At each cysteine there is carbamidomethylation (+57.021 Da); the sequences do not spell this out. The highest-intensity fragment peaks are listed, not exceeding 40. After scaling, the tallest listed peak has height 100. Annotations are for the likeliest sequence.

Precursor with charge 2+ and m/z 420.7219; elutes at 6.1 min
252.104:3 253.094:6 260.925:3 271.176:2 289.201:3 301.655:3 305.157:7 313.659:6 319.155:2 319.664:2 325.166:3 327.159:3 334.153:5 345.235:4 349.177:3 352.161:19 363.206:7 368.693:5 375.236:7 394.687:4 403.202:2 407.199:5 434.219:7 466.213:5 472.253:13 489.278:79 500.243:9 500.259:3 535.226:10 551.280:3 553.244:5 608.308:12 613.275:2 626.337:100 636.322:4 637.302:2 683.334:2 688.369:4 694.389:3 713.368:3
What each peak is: 271.176 -> y2-NH3 | 305.157 -> y5-NH3++ | 334.153 -> b3-H2O | 352.161 -> b3 | 363.206 -> y6++ | 375.236 -> y3 | 472.253 -> y4-NH3 | 489.278 -> y4 | 535.226 -> b5-H2O | 626.337 -> y5
Suggested sequence: DVHNSIR
How sure: 99%
Mods: none | Precursor mass error: +5.1 ppm | Explained intensity: 67% | Source protein: Methionyl-tRNA formyltransferase (fmt, Q576T0) | Organism: Brucella abortus | Neutral mass: 839.429 Da

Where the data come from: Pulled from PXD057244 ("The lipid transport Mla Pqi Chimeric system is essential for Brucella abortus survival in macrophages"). The sample analysed here came from Brucella abortus. Recorded for this sample: material: cell lysate; extract: Strep-tag affinity pull-down of MpcA (MagStrep XT beads). Protein digestion was performed with trypsin. Mass spectrometer used: timsTOF Pro.